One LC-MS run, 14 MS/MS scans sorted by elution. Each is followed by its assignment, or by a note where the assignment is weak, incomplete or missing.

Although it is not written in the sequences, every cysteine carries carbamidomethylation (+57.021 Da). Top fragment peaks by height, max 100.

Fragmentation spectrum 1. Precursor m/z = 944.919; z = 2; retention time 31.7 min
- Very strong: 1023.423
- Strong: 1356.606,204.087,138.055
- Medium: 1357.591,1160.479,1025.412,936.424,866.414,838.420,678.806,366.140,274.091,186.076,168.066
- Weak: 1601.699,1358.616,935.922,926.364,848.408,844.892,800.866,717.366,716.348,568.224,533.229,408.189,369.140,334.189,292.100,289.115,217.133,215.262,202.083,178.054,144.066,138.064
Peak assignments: y3 = 408.189 | y4 = 568.224 | y8 = 926.364 | y9 = 1023.423 | y10 = 1160.479 | y12 = 1356.606 | y12 2+ = 678.806 | y14 2+ = 800.866 | b2 = 202.083 | b3 = 289.115 | b5 = 533.229 | b8 = 866.414 | b4-NH3 = 369.140 | b8-H2O = 848.408 | a8 = 838.420 | precursor-H2O 2+ = 935.922 | int. PVH = 334.189 | precursor-H2O 2+ 13C = 936.424
Call: SNSPFPVHPGTAECCTK, very strong, 99%

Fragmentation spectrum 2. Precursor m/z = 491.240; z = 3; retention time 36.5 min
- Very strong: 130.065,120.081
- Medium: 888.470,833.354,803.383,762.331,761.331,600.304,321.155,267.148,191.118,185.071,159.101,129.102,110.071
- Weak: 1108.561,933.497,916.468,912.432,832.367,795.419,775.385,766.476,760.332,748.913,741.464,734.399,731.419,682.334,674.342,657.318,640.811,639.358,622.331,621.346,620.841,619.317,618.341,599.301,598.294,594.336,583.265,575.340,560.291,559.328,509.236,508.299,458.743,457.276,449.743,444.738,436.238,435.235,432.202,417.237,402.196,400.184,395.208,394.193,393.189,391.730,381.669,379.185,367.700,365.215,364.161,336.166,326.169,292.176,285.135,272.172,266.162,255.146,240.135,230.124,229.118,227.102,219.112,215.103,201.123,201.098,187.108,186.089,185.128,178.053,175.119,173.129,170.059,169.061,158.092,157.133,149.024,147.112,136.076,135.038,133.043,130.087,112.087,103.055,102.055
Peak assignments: y1 = 175.119 | y6 = 912.432 | b3 = 432.202 | b4 = 560.291 | b5 = 674.342 | b6 = 803.383 | b6 2+ = 402.196 | b7 = 916.468 | b7 2+ = 458.743 | y1-NH3 = 158.092 | y2-NH3 = 321.155 | b5-NH3 = 657.318 | b6-H2O 2+ = 393.189 | a2 = 267.148 | a6 = 775.385 | a7 = 888.470 | imm(E) = 102.055 | imm(H) = 110.071 | imm(R-NH3) = 112.087 | imm(F) = 120.081 | imm(Y) = 136.076
Call: FFHKNEIW(diox)YR, very weak, 35%; or other, moderate, 65%

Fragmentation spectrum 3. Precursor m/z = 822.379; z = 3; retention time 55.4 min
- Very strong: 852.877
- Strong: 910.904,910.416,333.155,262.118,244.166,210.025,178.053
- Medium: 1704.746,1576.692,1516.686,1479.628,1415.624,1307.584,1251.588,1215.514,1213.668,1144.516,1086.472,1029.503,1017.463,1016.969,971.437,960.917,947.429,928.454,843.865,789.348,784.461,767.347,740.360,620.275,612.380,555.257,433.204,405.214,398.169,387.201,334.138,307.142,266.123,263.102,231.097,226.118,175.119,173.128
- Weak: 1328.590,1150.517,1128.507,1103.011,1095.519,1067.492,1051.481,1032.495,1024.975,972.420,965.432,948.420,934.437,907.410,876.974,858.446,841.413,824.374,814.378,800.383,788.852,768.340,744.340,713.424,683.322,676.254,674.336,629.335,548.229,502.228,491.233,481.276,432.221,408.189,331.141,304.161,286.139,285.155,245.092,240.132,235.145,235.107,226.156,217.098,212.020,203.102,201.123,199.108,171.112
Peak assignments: y2 = 307.142 | y3 = 408.189 | y4 = 555.257 | y7 = 841.413 | y8 = 928.454 | y9 = 1029.503 | y10 = 1144.516 | y11 = 1307.584 | y13 = 1479.628 | y15 = 1704.746 | y15 2+ = 852.877 | y17 2+ = 960.917 | y18 2+ = 1017.463 | b2 = 262.118 | b3 = 333.155 | b4 = 432.221 | b8 = 858.446 | y15-H2O 2+ = 843.865 | y21-H2O 2+ = 1150.517 | b2-NH3 = 245.092 | b6-NH3 = 629.335 | b18-NH3 2+ = 947.429 | int. NAV = 285.155 | int. PQGDYD = 676.254
Call: FNAVLTN(deam)PQGDYDTSTGKFTCK, strong, 90%

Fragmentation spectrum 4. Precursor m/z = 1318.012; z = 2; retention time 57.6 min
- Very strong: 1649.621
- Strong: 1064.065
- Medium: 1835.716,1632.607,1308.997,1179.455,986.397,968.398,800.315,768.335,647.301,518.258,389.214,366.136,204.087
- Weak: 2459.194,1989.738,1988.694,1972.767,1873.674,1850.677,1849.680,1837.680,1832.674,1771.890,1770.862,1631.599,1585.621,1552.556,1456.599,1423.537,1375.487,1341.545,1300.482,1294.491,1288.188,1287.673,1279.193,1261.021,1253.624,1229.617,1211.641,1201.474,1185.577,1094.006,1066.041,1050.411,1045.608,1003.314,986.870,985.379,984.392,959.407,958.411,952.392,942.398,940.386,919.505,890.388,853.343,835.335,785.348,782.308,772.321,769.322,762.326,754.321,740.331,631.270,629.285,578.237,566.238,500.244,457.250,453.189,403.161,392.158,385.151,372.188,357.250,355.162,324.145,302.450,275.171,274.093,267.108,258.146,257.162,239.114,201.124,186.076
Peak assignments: none
Call: no confident match

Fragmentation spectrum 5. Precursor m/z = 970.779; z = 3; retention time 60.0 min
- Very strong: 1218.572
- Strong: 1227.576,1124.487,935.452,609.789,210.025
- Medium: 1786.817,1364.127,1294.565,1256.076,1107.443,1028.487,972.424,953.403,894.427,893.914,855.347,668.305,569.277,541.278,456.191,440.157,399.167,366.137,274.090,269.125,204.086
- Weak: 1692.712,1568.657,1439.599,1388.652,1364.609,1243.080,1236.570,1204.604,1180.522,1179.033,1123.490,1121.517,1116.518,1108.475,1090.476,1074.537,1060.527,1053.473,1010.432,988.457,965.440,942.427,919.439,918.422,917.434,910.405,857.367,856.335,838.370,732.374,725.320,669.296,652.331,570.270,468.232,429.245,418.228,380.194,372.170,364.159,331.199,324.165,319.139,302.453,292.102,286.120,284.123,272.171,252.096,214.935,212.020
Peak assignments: y5 = 652.331 | y8 = 935.452 | y8 2+ = 468.232 | y10 = 1121.517 | y11 = 1218.572 | y11 2+ = 609.789 | y17 = 1786.817 | y17 2+ = 893.914 | y23 2+ = 1179.033 | y24 2+ = 1227.576 | y25 2+ = 1256.076 | b3 = 269.125 | b12 = 1124.487 | y8-H2O = 917.434 | y8-NH3 = 918.422 | b3-NH3 = 252.096 | b5-NH3 = 440.157 | b12-NH3 = 1107.443 | int. PGE = 284.123 | int. GPM = 286.120 | int. PGPM(ox) = 399.167 | int. PGPM(ox)G = 456.191 | int. PGPM(ox)GI = 569.277
Call: NGPMGPPGM(diox)PGVPGPM(ox)GIPGEPGEEGRYK, very weak, 25%; or NGPMGPPGM(diox)PGVP(ox)GPMGIPGEPGEEGRYK, very weak, 10%; or other, moderate, 65%

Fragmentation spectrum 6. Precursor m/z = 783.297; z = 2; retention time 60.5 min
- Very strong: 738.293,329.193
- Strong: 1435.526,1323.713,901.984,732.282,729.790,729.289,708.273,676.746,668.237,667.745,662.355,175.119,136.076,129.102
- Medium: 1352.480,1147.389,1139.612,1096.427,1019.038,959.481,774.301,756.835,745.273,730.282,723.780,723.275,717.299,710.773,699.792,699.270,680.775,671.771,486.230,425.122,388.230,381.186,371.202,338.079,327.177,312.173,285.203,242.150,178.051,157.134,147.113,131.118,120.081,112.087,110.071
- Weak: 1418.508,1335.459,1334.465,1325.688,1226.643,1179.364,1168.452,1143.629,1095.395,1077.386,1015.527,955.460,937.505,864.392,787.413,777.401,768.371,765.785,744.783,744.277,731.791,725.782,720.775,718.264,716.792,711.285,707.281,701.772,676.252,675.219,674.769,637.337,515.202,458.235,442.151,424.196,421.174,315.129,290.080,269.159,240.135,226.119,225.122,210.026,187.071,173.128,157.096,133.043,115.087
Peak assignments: y1 = 175.119 | y3 = 329.193 | y7 = 864.392 | y10 2+ = 676.252 | y11 2+ = 725.782 | b3 = 371.202 | b8 = 1077.386 | b10 = 1334.465 | y10-NH3 2+ = 667.745 | precursor-H2O 2+ = 774.301 | imm(R-NH3) = 112.087 | imm(F) = 120.081 | imm(C(cam)) = 133.043 | imm(Y) = 136.076 | b10 13C = 1335.459
Call: DVRDYFMPCPGR, carrying an iron(III) ion in place of three protons (+52.911 Da) at an undetermined site, strong, 90%

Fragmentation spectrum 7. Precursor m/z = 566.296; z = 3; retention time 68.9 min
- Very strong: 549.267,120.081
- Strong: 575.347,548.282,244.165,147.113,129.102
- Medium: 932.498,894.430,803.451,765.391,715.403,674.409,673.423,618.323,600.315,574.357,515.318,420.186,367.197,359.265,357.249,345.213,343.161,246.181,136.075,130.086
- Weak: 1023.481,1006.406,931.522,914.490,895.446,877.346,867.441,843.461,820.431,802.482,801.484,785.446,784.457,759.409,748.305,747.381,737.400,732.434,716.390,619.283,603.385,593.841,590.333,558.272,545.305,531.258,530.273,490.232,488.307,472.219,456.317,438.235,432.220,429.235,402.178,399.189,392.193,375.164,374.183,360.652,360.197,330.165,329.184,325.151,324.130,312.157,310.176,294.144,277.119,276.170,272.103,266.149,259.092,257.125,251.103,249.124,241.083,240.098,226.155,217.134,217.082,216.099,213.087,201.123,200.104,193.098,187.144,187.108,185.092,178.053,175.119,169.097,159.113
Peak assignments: y1 = 147.113 | y2 = 246.181 | y3 = 359.265 | y4 = 488.307 | y5 = 575.347 | y6 = 674.409 | y7 = 803.451 | y8 = 932.498 | b2 = 276.170 | b6 = 618.323 | b7 = 765.391 | b8 = 894.430 | b9 = 1023.481 | y1-H2O = 129.102 | y1-NH3 = 130.086 | y7-H2O = 785.446 | y8-H2O = 914.490 | b6-H2O = 600.315 | b7-H2O = 747.381 | a6 = 590.333 | a7 = 737.400 | int. SQ(deam)L-H2O = 312.157 | int. SQ(deam)L = 330.165 | int. PSGT = 343.161 | int. VSQ(deam)L = 429.235 | int. PSGTF = 490.232 | imm(F) = 120.081
Call: KFPSGTFEQ(deam)VSQ(deam)LVK, very strong, 99%

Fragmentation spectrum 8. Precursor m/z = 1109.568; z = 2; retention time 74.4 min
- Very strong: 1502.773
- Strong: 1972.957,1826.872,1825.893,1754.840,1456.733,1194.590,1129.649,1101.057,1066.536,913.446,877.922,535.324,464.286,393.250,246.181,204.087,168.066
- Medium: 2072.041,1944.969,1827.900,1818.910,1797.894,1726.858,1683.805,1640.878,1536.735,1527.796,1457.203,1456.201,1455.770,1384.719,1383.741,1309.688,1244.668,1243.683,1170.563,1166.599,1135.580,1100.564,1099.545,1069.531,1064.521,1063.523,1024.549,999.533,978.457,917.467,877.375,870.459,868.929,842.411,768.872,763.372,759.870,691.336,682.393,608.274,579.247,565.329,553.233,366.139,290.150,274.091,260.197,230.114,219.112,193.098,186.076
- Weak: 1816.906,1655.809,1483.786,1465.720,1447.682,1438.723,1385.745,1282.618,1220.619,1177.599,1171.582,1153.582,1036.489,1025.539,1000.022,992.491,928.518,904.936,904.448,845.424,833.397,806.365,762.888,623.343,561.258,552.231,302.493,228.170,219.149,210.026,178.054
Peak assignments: y2 = 246.181 | y3 = 393.250 | y4 = 464.286 | y5 = 535.324 | y6 = 682.393 | y10 = 1024.549 | y11 = 1153.582 | y12 = 1309.688 | y13 = 1456.733 | y14 = 1527.796 | y15 = 1640.878 | y18 2+ = 999.533 | b6 = 691.336 | b10 = 1194.590 | b13 = 1465.720 | b14 = 1536.735 | b14 2+ = 768.872 | b15 = 1683.805 | b15 2+ = 842.411 | b16 = 1754.840 | b16 2+ = 877.922 | b17 = 1825.893 | b17 2+ = 913.446 | b18 = 1972.957 | b19 = 2072.041 | y2-H2O = 228.170 | y11-H2O = 1135.580 | y13-H2O = 1438.723 | b13-H2O = 1447.682 | b14-H2O 2+ = 759.870 | b15-H2O 2+ = 833.397 | b16-H2O 2+ = 868.929 | b17-H2O 2+ = 904.448 | b17-NH3 2+ = 904.936 | b18-NH3 2+ = 978.457 | a2 = 193.098 | a10 = 1166.599 | a15 = 1655.809 | a16 = 1726.858 | a17 = 1797.894 | a18 = 1944.969 | precursor-H2O 2+ = 1100.564 | precursor-NH3 2+ = 1101.057 | int. AF = 219.112 | int. TQ = 230.114 | int. AFA = 290.150
Call: GYTQQLAFRQ(deam)PSSAFAAFVK, strong, 85%; or other, very weak, 15%

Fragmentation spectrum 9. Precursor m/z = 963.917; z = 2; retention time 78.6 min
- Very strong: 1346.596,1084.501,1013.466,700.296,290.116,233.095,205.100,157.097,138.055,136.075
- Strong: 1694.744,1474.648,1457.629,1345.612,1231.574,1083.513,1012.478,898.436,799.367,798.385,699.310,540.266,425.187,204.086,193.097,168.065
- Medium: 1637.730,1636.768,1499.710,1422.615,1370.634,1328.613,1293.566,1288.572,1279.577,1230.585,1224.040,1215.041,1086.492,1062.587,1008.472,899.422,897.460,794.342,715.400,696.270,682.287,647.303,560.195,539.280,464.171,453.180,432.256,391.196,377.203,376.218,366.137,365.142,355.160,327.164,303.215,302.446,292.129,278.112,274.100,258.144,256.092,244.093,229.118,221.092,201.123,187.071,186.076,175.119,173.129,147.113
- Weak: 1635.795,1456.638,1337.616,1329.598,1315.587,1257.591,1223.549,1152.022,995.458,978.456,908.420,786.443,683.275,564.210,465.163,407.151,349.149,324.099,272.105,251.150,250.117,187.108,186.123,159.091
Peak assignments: y1 = 147.113 | y3 = 377.203 | y4 = 540.266 | y5 = 700.296 | y6 = 799.367 | y7 = 898.436 | y8 = 1013.466 | y9 = 1084.501 | y10 = 1231.574 | y11 = 1346.596 | y12 = 1474.648 | y13 = 1637.730 | y14 = 1694.744 | b2 = 233.095 | b3 = 290.116 | b4 = 453.180 | b6 = 696.270 | y2-H2O = 258.144 | y5-H2O = 682.287 | y5-NH3 = 683.275 | y8-H2O = 995.458 | y12-H2O = 1456.638 | y12-NH3 = 1457.629 | b3-H2O = 272.105 | b5-NH3 = 564.210 | a2 = 205.100 | a4 = 425.187 | int. AD = 187.071 | int. GY-CO = 193.097 | int. GY = 221.092 | int. QD = 244.093 | int. YQ = 292.129 | int. GYQ = 349.149 | imm(Y) = 136.075
Call: TMGYQDFADVVCYTQ(deam)K, strong, 95%

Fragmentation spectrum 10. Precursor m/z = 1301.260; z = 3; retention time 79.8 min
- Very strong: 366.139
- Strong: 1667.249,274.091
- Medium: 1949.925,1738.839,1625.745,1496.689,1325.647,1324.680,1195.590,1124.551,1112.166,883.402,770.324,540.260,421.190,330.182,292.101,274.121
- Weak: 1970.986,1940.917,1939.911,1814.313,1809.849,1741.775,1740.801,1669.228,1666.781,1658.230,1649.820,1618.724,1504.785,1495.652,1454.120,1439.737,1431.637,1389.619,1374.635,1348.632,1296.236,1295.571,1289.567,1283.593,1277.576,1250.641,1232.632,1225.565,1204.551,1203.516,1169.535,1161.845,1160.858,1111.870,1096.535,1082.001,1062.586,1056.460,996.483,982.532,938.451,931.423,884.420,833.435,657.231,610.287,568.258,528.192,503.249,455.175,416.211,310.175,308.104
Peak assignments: y5 = 610.287 | y6 = 770.324 | y7 = 883.402 | y8 = 996.483 | y9 = 1124.551 | y11 = 1324.680 | y13 = 1496.689 | y14 = 1625.745 | y15 = 1738.839 | y16 2+ = 938.451 | y27 2+ = 1495.652 | y29 2+ = 1618.724 | y30 2+ = 1667.249 | y31 2+ = 1740.801 | y31 3+ = 1160.858 | y32 2+ = 1814.313 | b2 = 274.121 | b3 = 421.190 | b4 = 568.258 | y30-H2O 2+ = 1658.230 | a4 = 540.260 | int. CFF = 455.175
Call: LCFFPFVEN(deam)GHSESSGQTHLEGDTVQIICNTGYR isolated at M+1, moderate, 65%; or LCFFPFVENGHSESSGQ(deam)THLEGDTVQIICNTGYR isolated at M+1, very weak, 20%

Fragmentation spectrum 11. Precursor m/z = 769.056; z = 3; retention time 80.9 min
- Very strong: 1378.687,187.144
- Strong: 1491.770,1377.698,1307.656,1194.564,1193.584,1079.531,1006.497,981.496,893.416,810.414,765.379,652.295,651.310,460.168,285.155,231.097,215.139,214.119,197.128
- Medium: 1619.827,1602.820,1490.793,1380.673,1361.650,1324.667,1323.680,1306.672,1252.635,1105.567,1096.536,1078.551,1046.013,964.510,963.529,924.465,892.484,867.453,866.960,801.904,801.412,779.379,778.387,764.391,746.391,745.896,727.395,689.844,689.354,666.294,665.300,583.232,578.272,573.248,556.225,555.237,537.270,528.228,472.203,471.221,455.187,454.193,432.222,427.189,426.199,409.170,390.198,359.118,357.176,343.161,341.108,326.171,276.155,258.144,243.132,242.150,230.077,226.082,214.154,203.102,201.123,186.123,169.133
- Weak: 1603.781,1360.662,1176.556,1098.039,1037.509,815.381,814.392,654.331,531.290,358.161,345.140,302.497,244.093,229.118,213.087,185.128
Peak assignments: y2 = 276.155 | y3 = 390.198 | y4 = 537.270 | y5 = 652.295 | y6 = 765.379 | y8 = 964.510 | y9 = 1079.531 | y10 = 1194.564 | y11 = 1307.656 | y11 2+ = 654.331 | y12 = 1378.687 | y12 2+ = 689.844 | y13 = 1491.770 | y13 2+ = 746.391 | y14 = 1619.827 | y14 2+ = 810.414 | y15 2+ = 866.960 | y16 2+ = 924.465 | y17 2+ = 981.496 | y18 2+ = 1046.013 | y19 2+ = 1096.536 | b2 = 215.139 | b5 = 573.248 | b7 = 814.392 | y2-H2O = 258.144 | y10-H2O = 1176.556 | y12-H2O = 1360.662 | y12-NH3 = 1361.650 | y14-NH3 = 1602.820 | y14-H2O 2+ = 801.412 | y14-NH3 2+ = 801.904 | y18-NH3 2+ = 1037.509 | b2-H2O = 197.128 | b3-H2O = 326.171 | b5-H2O = 555.237 | b5-NH3 = 556.225 | b18-H2O 2+ = 1006.497 | a2 = 187.144 | int. IA = 185.128 | int. DI-CO = 201.123 | int. TE-CO = 203.102 | int. TE-H2O = 213.087 | int. IQ-CO = 214.154 | int. EN-H2O = 226.082 | int. DI = 229.118 | int. ND = 230.077 | int. TE = 231.097 | int. IQ = 242.150 | int. EN = 244.093 | int. END-H2O = 341.108 | int. NDI = 343.161 | int. TEN = 345.140 | int. DIQ = 357.176 | int. END = 359.118 | int. TEND = 460.168 | int. NDIQ = 471.221 | int. ENDI = 472.203
Call: ITENDIQIALDDAKIN(deam)FNEK, weak, 40%; or other, weak, 60%

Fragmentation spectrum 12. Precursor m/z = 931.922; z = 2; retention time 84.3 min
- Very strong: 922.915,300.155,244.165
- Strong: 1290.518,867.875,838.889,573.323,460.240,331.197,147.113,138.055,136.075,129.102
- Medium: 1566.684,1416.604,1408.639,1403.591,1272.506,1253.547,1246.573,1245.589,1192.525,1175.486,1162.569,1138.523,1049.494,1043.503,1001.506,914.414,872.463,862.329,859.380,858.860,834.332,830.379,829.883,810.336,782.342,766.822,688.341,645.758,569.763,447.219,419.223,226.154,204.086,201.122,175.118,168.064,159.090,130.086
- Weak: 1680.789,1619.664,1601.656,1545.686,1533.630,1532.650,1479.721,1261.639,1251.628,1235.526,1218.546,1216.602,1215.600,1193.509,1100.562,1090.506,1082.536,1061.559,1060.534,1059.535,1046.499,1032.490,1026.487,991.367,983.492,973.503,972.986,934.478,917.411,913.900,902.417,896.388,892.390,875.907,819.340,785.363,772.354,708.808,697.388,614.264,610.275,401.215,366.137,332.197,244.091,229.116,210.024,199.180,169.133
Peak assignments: y1 = 147.113 | y2 = 244.165 | y3 = 331.197 | y4 = 460.240 | y5 = 573.323 | y6 = 688.341 | y8 = 872.463 | y9 = 1001.506 | y10 = 1100.562 | y11 = 1253.547 | y12 = 1416.604 | y12 2+ = 708.808 | y13 2+ = 782.342 | y14 2+ = 838.889 | y15 2+ = 896.388 | b3 = 300.155 | b4 = 447.219 | b5 = 610.275 | b7 = 862.329 | b8 = 991.367 | b10 = 1175.486 | b11 = 1290.518 | b12 = 1403.591 | b13 = 1532.650 | b14 = 1619.664 | y1-H2O = 129.102 | y1-NH3 = 130.086 | y2-H2O = 226.154 | y9-H2O = 983.492 | y11-H2O = 1235.526 | y13-H2O = 1545.686 | y14-H2O 2+ = 829.883 | y14-NH3 2+ = 830.379 | b11-H2O = 1272.506 | b14-H2O = 1601.656 | a4 = 419.223 | a7 = 834.332 | precursor-H2O 2+ = 922.915 | int. DL-CO = 201.122 | int. DL = 229.116 | imm(Y) = 136.075
Call: ADLFYDVEALDLESPK and a calcium ion in place of two protons (+37.947 Da), position not fixed by the fragments, strong, 90%

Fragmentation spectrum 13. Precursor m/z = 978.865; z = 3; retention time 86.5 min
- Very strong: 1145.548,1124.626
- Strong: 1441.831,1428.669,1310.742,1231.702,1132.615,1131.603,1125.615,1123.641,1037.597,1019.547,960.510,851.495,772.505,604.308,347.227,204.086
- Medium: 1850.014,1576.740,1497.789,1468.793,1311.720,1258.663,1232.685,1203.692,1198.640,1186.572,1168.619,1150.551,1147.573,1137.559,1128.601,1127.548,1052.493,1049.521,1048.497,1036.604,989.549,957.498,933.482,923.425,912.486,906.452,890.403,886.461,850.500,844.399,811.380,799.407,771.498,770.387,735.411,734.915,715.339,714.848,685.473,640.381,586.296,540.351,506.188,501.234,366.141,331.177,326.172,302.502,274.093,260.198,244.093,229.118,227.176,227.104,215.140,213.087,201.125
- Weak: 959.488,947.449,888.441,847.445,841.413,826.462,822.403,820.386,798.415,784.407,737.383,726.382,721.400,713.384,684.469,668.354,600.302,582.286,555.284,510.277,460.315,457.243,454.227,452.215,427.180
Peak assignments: y3 = 347.227 | y4 = 460.315 | y7 = 851.495 | y9 = 1037.597 | y10 = 1124.626 | y12 = 1310.742 | y17 = 1850.014 | y18 2+ = 989.549 | b5 = 501.234 | b6 = 600.302 | b7 = 713.384 | b8 = 826.462 | b9 = 957.498 | b12 = 1311.720 | b6-H2O = 582.286 | b16-H2O 2+ = 847.445
Call: AVDQSVLLMKPEAELSVSSVYN(deam)LLTVK, strong, 95%

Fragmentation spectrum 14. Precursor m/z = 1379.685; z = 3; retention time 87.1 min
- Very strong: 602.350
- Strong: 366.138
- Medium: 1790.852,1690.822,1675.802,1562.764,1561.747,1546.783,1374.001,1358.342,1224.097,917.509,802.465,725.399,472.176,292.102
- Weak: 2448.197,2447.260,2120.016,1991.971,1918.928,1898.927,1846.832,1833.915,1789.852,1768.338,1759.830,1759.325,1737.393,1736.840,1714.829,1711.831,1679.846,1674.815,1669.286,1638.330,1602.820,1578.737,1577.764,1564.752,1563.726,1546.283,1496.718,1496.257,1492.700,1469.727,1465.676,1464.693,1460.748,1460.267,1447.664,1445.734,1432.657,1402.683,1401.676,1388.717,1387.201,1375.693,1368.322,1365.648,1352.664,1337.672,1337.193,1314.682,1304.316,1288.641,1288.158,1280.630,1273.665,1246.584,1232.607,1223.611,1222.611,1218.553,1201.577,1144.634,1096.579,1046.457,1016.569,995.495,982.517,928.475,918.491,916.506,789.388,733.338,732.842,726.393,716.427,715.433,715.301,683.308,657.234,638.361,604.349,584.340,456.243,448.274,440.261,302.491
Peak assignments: y4 = 448.274 | y6 = 602.350 | y7 = 715.433 | y8 = 802.465 | y9 = 916.506 | y11 = 1144.634 | y12 = 1273.665 | y13 = 1402.683 | y14 = 1562.764 | y15 = 1675.802 | y16 = 1790.852 | y17 = 1918.928 | y18 2+ = 995.495 | y22 2+ = 1224.097 | y23 2+ = 1280.630 | y24 2+ = 1337.193 | y26 2+ = 1460.267 | y28 2+ = 1546.283 | y29 2+ = 1602.820 | y30 2+ = 1638.330 | b4 = 472.176 | b6 = 715.301 | b9 = 1046.457 | b11 = 1218.553 | b12 2+ = 683.308 | b13 = 1464.693 | b13 2+ = 732.842 | b14 = 1577.764 | b14 2+ = 789.388 | b15 = 1690.822 | b23 2+ = 1288.158 | b27 2+ = 1561.747 | b30 2+ = 1711.831 | b31 2+ = 1768.338 | y6-H2O = 584.340 | b13-NH3 = 1447.664 | b22-H2O 2+ = 1222.611 | b31-H2O 2+ = 1759.325 | b31-NH3 2+ = 1759.830 | precursor-CH4SO 3+ = 1358.342 | precursor-NH3 3+ = 1374.001 | int. PGSIT = 456.243 | b13 2+ 13C = 733.338 | y28 2+ 13C = 1546.783
Call: NNNEKDM(ox)ALTAFVLISLQEAKDICEEQ(deam)VNSLPGSITK, weak, 55%; or NNNEKDM(ox)ALTAFVLISLQEAKDICEEQVN(deam)SLPGSITK, weak, 40%

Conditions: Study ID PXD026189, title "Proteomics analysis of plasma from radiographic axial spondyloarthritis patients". The sample is from Homo sapiens. Digestion was done with trypsin. What were the spectra measured on? Q Exactive HF.